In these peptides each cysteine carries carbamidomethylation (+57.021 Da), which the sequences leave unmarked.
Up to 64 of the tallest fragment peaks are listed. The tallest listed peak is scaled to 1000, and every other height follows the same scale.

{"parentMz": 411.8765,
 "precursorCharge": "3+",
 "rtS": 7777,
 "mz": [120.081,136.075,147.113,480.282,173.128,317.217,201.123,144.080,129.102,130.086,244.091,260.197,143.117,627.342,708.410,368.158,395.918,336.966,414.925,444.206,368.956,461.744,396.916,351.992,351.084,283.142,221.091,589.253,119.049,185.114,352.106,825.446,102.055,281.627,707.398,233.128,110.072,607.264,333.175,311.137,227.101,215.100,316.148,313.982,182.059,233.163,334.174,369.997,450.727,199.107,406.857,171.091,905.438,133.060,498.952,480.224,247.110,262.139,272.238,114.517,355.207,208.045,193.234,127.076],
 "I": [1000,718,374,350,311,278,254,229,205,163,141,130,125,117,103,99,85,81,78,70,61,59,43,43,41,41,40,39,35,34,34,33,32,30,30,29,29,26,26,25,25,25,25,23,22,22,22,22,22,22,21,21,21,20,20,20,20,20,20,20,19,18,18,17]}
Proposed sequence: TVDQYFYGIK
Assignment confidence: 99%
Modified residues: none; Formula: C59H84N12O17; Calculated mass: 1232.6077 Da; Bond coverage: 8 of 9
Marked peaks: y1 147.113, y2 260.197, y3 317.217, y4 480.282, y5 627.342, b2 201.123, b3 316.148, b4 444.206, b5 607.264, y1-18 129.102, y1-17 130.086, b5-18 589.253, a2 173.128, internal-VD 215.100, internal-YG 221.091, internal-DQ 244.091, internal-YF-28 283.142, internal-YF 311.137, internal-YGI 334.174, internal-FYG 368.158, imm. F 120.081, imm. Y 136.075

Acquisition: In terms of species, the sample is from Homo sapiens. Sample conditions: material: colorectal tissue, microdissected cells (FFPE); clinical group: normal mucosa. The digesting enzyme was trypsin. The spectra were recorded with HCD fragmentation.